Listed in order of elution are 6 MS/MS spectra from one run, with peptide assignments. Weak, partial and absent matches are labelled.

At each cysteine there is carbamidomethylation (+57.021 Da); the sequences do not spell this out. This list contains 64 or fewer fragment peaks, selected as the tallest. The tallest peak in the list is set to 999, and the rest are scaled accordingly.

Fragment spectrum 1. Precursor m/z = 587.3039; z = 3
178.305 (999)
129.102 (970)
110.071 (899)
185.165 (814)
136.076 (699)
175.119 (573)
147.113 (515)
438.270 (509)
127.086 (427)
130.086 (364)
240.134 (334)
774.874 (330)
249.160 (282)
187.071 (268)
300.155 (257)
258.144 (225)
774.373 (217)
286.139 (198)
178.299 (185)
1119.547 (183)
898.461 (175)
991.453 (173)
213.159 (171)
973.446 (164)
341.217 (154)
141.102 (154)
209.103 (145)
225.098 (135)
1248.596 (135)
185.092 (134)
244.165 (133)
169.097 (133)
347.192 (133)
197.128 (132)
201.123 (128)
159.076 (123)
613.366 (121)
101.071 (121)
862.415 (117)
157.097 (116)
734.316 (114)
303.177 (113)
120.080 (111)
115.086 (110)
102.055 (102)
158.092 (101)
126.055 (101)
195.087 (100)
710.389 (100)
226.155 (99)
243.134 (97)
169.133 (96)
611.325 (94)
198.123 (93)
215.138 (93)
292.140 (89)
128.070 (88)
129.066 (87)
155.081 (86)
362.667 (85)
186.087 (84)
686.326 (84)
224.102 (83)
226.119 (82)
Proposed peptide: IVGEIEKEKEEEAEK
Assignment confidence: high, 99%
PTMs: none
Peak labels: imm(E) = 102.055 | y1-H2O = 129.102 | y1-NH3 = 130.086 | y1 = 147.113 | a2 = 185.165 | b2 = 213.159 | y2-H2O = 258.144 | internal VGE = 286.139 | internal GEI = 300.155 | y3 = 347.192 | y6 = 734.316 | y13²⁺ = 774.373 | y13²⁺ isotope = 774.874 | y7 = 862.415 | y8-H2O = 973.446 | y8 = 991.453 | y9 = 1119.547 | y10 = 1248.596

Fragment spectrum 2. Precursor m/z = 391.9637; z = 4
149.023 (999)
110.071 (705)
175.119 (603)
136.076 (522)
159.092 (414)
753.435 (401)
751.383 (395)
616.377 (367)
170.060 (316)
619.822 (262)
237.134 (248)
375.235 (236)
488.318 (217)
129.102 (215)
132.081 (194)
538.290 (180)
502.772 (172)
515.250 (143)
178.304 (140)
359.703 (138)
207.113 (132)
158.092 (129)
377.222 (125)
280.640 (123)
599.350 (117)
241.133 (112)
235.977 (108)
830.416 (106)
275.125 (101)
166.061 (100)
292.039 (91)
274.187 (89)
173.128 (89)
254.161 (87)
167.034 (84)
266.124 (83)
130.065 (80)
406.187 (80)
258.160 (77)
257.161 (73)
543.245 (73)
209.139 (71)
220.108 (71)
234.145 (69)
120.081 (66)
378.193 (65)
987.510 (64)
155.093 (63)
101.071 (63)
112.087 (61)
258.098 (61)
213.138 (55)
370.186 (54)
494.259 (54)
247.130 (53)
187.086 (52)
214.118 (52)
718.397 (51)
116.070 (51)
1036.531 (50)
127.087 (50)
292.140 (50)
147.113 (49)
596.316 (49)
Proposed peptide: LGGVYAPRPSTGPHR
Assignment confidence: fairly high, 90%
PTMs: none
Peak labels: imm(H) = 110.071 | imm(R-NH3) = 112.087 | imm(Y) = 136.076 | y1-NH3 = 158.092 | y1 = 175.119 | internal GGV = 214.118 | internal GPH = 292.140 | y9-NH3²⁺ = 494.259 | y9²⁺ = 502.772 | y10²⁺ = 538.290 | internal PRPSTG = 596.316 | y11²⁺ = 619.822 | y7 = 751.383 | y9-NH3 = 987.510

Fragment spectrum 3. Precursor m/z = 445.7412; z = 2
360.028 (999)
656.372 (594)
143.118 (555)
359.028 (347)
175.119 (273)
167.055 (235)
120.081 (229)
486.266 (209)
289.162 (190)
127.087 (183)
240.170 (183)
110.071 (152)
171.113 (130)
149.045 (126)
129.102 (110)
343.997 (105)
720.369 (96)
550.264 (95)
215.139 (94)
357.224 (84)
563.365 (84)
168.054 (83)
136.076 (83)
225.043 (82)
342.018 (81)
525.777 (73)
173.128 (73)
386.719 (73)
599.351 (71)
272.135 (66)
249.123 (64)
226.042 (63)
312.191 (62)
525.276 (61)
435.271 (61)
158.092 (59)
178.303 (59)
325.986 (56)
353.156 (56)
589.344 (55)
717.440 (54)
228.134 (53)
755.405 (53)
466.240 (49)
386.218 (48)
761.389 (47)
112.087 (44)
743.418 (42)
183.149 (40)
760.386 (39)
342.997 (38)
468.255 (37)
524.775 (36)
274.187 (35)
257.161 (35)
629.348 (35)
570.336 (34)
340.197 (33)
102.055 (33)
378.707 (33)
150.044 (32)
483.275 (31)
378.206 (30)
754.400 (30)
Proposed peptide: GLGLEM(ox)VR
Assignment confidence: medium, 80%
Other candidates: another sequence or form (very low, 20%)
Peak labels: imm(E) = 102.055 | imm(R-NH3) = 112.087 | a2 = 143.118 | y1-NH3 = 158.092 | b2 = 171.113 | y1 = 175.119 | b3 = 228.134 | y2-NH3 = 257.161 | y2 = 274.187 | y3-CH4SO = 357.224 | y4-CH4SO = 486.266 | y4 = 550.264 | y5-CH4SO = 599.351 | y6-CH4SO = 656.372 | y6 = 720.369

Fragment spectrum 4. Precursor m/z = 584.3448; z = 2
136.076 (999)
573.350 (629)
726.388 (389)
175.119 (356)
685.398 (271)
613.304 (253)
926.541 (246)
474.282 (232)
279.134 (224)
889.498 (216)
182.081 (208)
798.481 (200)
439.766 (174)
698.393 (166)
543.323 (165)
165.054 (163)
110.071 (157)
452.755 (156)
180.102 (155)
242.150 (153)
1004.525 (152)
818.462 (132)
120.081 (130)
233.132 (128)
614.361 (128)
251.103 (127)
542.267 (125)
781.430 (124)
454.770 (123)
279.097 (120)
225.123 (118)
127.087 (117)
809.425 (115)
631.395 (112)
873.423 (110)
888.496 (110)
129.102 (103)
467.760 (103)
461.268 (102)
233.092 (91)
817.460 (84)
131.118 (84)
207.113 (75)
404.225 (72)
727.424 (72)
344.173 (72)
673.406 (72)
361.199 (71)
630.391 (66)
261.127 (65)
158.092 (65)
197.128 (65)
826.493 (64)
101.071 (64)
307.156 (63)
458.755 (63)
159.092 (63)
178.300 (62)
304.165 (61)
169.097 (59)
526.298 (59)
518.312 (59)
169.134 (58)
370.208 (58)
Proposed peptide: LQQLAAPALSR
Assignment confidence: fairly high, 95%
PTMs: none
Peak labels: imm(Q) = 101.071 | y1-NH3 = 158.092 | y1 = 175.119 | b2-NH3 = 225.123 | b2 = 242.150 | b3 = 370.208 | y9-H2O²⁺ = 454.770 | y5-NH3 = 526.298 | y5 = 543.323 | y6 = 614.361 | y7 = 685.398 | y8 = 798.481 | y9 = 926.541

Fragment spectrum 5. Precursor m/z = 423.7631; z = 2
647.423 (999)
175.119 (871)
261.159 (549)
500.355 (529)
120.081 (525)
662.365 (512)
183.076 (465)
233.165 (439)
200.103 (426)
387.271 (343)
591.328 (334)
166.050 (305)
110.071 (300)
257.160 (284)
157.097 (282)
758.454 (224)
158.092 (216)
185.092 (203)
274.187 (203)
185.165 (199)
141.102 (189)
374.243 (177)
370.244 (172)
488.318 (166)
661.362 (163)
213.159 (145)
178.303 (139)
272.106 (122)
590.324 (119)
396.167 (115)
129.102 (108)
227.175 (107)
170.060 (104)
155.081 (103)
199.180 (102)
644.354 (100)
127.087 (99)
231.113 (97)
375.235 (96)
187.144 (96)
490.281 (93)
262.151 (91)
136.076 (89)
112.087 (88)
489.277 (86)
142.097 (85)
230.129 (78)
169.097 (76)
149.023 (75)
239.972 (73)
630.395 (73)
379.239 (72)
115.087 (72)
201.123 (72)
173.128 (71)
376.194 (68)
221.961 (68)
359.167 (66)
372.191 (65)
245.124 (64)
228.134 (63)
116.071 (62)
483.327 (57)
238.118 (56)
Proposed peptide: AQFLLVR
Assignment confidence: fairly high, 90%
PTMs: none
Peak labels: imm(R-NH3) = 112.087 | imm(F) = 120.081 | y1-NH3 = 158.092 | y1 = 175.119 | b2-NH3 = 183.076 | internal LV-CO = 185.165 | internal LL-CO = 199.180 | b2 = 200.103 | internal LV = 213.159 | internal LL = 227.175 | internal FL-CO = 233.165 | y2-NH3 = 257.160 | internal FL = 261.159 | y2 = 274.187 | y3-NH3 = 370.244 | internal FLL = 374.243 | y3 = 387.271 | y4-NH3 = 483.327 | y4 = 500.355 | y5-NH3 = 630.395 | y5 = 647.423 | y6-NH3 = 758.454

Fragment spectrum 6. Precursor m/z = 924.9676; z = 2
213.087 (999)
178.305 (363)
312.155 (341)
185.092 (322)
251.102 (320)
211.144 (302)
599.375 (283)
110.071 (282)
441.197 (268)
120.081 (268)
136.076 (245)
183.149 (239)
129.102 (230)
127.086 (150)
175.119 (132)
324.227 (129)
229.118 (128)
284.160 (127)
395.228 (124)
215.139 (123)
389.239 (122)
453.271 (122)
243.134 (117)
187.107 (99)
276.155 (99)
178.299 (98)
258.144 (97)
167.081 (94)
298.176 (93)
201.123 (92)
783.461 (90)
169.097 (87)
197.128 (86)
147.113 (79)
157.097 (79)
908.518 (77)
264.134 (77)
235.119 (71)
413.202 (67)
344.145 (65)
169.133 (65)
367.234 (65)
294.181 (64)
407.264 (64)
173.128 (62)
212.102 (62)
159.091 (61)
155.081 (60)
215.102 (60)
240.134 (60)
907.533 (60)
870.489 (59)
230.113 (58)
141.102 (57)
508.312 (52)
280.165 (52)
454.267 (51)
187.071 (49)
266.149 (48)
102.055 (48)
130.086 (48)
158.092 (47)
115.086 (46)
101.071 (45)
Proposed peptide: DYPDVEIFSPSPLLEK
Assignment confidence: fairly high, 85%
Other candidates: another sequence or form (very low, 15%)
PTMs: none
Peak labels: imm(E) = 102.055 | imm(F) = 120.081 | y1-H2O = 129.102 | y1-NH3 = 130.086 | imm(Y) = 136.076 | y1 = 147.113 | a2 = 251.102 | y2-H2O = 258.144 | y2 = 276.155 | internal SPL-H2O = 280.165 | internal SPL = 298.176 | internal PDV = 312.155 | internal PLL = 324.227 | internal DVE = 344.145 | y3 = 389.239 | internal PSPL = 395.228 | internal PDVE = 441.197 | internal PLLE = 453.271 | internal PSPLL = 508.312 | y5 = 599.375 | y7 = 783.461 | y8 = 870.489

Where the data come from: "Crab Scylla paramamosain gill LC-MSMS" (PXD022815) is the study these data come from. Sample source (organism): Scylla paramamosain. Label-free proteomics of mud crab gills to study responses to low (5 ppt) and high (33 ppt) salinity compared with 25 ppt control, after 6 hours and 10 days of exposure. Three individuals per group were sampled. Cleaved with trypsin. Spectra were recorded on Orbitrap Fusion Lumos using HCD fragmentation.